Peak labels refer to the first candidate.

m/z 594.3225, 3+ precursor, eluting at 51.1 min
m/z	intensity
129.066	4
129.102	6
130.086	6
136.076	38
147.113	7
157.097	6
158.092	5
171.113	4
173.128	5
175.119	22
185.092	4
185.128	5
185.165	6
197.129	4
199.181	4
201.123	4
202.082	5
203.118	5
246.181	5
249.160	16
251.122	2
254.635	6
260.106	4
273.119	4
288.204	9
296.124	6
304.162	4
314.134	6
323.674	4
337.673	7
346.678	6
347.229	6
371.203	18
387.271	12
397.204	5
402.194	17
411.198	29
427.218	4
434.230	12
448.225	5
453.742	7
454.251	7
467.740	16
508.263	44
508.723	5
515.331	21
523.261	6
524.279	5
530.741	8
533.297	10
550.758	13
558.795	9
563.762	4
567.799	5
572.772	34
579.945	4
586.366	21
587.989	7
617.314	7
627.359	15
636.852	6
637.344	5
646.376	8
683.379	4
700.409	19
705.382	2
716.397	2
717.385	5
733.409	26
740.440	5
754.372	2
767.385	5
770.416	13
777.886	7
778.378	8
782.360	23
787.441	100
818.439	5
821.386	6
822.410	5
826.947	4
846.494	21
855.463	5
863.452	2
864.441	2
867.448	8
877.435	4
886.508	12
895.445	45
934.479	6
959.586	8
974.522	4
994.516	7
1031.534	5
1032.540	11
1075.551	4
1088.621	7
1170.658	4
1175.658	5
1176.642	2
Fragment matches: 175.12 is y1 +R, 288.20 is y2 +L, 387.27 is y3 +V, 515.33 is y4 +Q, 586.37 is y5 +A, 700.41 is y6 +N, 787.44 is y7 +S, 886.51 is y8 +V, 1170.66 is y11 +GNL, 826.95 is y15 2+, 129.07 is b2 +GA, 260.11 is b3 +M, 782.36 is b8, 895.45 is b9 +L, 448.23 is b9 2+, 994.52 is b10 +V, 158.09 is y1-NH3, 683.38 is y6-NH3, 770.42 is y7-NH3, 818.44 is y15-NH3 2+, 877.44 is b9-H2O, 867.45 is a9, 273.12 is internal-SNA
Suggested sequence: GAMLTHGNLVSNAQVLR (confidence 0.99)
Calculated mass: 1779.9414 Da
From protein: AMP-dependent synthetase and ligase (Pden_1719, A1B2S2)
Location: 172-188
Taxon: Paracoccus denitrificans

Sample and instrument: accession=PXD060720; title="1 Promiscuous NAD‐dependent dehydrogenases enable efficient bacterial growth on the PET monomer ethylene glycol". In terms of species, the sample is from Paracoccus denitrificans SD1. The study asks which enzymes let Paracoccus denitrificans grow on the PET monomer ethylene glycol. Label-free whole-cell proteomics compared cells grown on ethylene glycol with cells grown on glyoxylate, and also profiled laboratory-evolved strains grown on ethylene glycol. Conditions of this sample: material: cells. Peptides were generated by digestion with trypsin. Fragment spectra were generated by HCD and measured on Orbitrap Exploris 480.